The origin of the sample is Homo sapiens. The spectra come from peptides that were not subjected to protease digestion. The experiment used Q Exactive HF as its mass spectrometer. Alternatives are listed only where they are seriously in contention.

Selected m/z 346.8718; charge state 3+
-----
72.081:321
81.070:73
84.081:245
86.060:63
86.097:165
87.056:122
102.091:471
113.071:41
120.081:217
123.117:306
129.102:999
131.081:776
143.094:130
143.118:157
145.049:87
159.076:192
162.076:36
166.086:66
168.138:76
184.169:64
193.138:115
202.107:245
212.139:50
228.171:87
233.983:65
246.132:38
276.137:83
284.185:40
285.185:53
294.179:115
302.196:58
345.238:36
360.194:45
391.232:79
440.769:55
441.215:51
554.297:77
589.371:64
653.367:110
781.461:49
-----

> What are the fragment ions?
y1 +F (166.086), y2 +K (294.179), y3 +M[+15.9949] (441.215), y4 +L (554.297), y5 +V (653.367), y6 +K (781.461), y6^2 (391.232), y7^2 +V (440.769), b2 +SA (159.076), y5-CH4SO (589.371), a2 (131.081), VLM[+15.9949] internal (360.194), immonium V (72.081), immonium K-NH3 (84.081), immonium L/I (86.097), immonium F (120.081)

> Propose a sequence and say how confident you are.
SAVKVLM[+15.9949]KF
Probability: 99%
Close rivals: none

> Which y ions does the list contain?
y1, y2, y3, y4, y5, y6 and y7.